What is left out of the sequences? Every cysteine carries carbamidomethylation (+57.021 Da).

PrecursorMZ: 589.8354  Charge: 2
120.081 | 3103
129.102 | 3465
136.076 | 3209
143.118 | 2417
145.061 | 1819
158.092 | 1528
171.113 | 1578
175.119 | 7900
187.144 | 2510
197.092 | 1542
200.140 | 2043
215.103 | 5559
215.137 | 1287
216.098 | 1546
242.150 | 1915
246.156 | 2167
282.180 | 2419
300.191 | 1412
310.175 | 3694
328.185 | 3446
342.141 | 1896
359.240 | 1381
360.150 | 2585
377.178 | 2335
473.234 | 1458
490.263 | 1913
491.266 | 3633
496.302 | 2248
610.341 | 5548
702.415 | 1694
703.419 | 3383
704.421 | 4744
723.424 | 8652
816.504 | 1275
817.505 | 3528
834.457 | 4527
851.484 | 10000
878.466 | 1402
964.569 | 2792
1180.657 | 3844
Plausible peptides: {"[+42.0106]-ATLQLNHIAR": "99%"}
Modified residues: acetylation on the N-terminus; Calculated monoisotopic mass: 1177.6568 Da; Share of listed intensity explained: 55%; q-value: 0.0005; From protein: VOC domain-containing protein (LOC100832830, I1GPU2); Organism: Brachypodium distachyon; Observed mass: 1177.656 Da; Order not shown by the fragments: A1-T2
Annotation:
175.119: y1
246.156: y2
359.240: y3
496.302: y4
610.341: y5
723.424: y6
851.484: y7
964.569: y8
215.103: b2
328.185: b3
158.092: y1-NH3
834.457: y7-NH3
197.092: b2-H2O
310.175: b3-H2O
300.191: a3
187.144: int TL-CO
215.137: int TL
242.150: int LQ

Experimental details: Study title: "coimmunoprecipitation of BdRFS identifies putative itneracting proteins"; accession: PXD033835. Source species: Brachypodium distachyon. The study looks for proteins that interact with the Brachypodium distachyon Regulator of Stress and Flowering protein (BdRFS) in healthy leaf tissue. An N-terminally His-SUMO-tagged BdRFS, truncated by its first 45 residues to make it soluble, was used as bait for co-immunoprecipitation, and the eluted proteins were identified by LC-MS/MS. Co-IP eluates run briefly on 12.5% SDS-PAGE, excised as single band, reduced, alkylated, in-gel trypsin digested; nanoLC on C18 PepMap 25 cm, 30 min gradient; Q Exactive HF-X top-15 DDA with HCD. Conditions of this sample: material: leaf; health: healthy; extract: co-immunoprecipitation eluate, in-gel trypsin digest. Enzyme used for proteolysis: trypsin. These are deconvoluted peaks, so an ion of higher charge, the precursor included, can appear at its 1+ m/z.